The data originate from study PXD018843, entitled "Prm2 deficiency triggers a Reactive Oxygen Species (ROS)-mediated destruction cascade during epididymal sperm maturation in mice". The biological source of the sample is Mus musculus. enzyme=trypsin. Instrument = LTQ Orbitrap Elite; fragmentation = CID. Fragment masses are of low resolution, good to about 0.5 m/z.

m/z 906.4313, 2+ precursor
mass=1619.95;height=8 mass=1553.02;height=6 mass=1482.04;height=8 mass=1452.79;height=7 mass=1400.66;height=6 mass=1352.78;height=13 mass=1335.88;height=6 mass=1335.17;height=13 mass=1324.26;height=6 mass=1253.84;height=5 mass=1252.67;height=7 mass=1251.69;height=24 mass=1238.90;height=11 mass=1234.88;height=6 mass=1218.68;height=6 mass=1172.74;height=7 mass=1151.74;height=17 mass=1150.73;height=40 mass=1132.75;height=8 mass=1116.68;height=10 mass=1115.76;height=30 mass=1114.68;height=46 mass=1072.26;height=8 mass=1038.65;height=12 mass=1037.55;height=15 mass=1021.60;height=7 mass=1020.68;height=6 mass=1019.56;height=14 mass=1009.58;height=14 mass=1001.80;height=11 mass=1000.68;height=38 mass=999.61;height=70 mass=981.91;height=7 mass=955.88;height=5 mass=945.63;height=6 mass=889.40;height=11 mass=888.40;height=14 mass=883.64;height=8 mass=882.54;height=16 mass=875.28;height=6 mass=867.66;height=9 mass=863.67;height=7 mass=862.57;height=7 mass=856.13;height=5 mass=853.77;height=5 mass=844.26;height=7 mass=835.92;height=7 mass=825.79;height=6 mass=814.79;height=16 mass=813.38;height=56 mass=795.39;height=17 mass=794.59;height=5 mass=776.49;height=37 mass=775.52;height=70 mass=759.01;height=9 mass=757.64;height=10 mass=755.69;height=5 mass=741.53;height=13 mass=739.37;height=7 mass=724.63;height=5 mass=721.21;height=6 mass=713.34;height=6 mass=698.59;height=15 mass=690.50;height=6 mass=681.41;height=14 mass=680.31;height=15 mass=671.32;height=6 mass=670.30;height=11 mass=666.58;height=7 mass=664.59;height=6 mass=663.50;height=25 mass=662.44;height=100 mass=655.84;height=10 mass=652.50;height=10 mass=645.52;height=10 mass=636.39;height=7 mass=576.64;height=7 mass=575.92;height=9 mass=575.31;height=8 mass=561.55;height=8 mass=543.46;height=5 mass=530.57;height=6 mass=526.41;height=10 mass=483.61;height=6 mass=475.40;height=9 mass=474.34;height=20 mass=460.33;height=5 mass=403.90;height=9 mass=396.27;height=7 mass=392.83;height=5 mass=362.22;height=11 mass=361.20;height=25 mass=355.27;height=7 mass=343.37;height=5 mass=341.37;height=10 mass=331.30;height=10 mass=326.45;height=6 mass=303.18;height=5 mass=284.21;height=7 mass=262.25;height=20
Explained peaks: y2 +SR 262.25 | y3 +V 361.20 | y4 +I 474.34 | y5 +T 575.31 | y6 +S 662.44 | y7 +I 775.52 | y9 +SH 999.61 | y10 +D 1114.68 | y11 +H 1251.69 | y12 +T 1352.78 | y13(2+) +E 741.53 | b4 331.30 | b5 +E 460.33 | b8 +THD 813.38 | b10 +SH 1037.55 | b11 +I 1150.73 | b11(2+) 575.92 | y3-H2O 343.37 | y6-NH3 645.52 | b7-H2O 680.31 | b8-H2O 795.39 | a4 303.18 | a7 670.30 | y4 isotope 475.40 | y6 isotope 663.50 | y7 isotope 776.49 | y9 isotope 1000.68 | b10 isotope 1038.65 | y10 isotope 1115.76 | b11 isotope 1151.74 | y11 isotope 1252.67
First choice: SGGEETHDSHISTIVSR - confident
Modified residues: none | Monoisotopic mass: 1810.8446 Da | Precursor error: +1.9 ppm | Intensity explained: 59% | Bond coverage: 11 of 16 | Source protein: Golgi associated RAB2 interactor family member 4 (Garin4, B7XG49) | Protein positions: 252-268 | Protein's organism: Mus musculus | Cleavage: one end was not made by the enzyme